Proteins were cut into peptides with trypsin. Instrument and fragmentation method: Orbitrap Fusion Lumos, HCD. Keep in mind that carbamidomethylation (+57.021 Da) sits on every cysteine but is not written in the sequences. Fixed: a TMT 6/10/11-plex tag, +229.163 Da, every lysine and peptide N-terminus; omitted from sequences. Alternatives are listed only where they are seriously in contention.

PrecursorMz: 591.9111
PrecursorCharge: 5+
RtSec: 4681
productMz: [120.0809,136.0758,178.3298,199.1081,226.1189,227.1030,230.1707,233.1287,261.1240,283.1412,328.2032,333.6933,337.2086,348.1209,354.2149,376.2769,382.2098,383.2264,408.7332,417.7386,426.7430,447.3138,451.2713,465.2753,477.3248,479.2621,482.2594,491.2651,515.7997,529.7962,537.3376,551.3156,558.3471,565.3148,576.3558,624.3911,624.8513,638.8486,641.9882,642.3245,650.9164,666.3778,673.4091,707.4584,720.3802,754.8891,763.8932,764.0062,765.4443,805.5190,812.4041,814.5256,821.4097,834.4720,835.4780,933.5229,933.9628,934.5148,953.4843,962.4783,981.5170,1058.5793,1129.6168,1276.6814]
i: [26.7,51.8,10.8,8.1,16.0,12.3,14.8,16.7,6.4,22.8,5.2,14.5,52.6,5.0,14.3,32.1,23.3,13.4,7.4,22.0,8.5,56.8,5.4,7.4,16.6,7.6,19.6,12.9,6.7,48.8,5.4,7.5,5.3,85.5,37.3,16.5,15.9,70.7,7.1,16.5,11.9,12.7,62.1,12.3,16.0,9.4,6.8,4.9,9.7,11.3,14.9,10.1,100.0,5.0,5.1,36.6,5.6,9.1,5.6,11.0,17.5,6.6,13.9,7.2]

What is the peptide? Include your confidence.
1) RGPFELEAFYSDPQGVPYPEAK [almost certain, 99%]

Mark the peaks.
{"821.4097": "b12(2+)", "565.3148": "b8(2+)", "638.8486": "b9(2+)", "673.4091": "y4", "447.3138": "y2", "337.2086": "y4(2+)", "136.0758": "imm Y", "529.7962": "b7(2+)", "576.3558": "y3", "933.5229": "y6", "376.2769": "y1", "120.0809": "imm F", "382.2098": "internal-PQGV", "283.1412": "internal-PQG", "233.1287": "internal-PY-CO", "642.3245": "internal-PQGVPY", "720.3802": "b10(2+)", "226.1189": "internal-PQ", "812.4041": "b12-H2O(2+)", "230.1707": "whole tag", "1129.6168": "b8", "227.1030": "internal-PE", "962.4783": "b15(2+)", "754.8891": "b11-H2O(2+)", "199.1081": "internal-PE-CO", "479.2621": "internal-PQGVP", "408.7332": "b5(2+)", "465.2753": "b6(2+)", "1276.6814": "b9", "763.8932": "b11(2+)", "1058.5793": "b7", "261.1240": "internal-PY", "933.9628": "b14(2+)", "558.3471": "y3-H2O", "328.2032": "y4-H2O(2+)"}

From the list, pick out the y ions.
y1, y2, y3, y4 and y6.

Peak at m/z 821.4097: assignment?
m/z: 821.4097 | Ion: b12(2+) | Description: the first 12 residues (RGPFELEAFYSD), charge 2+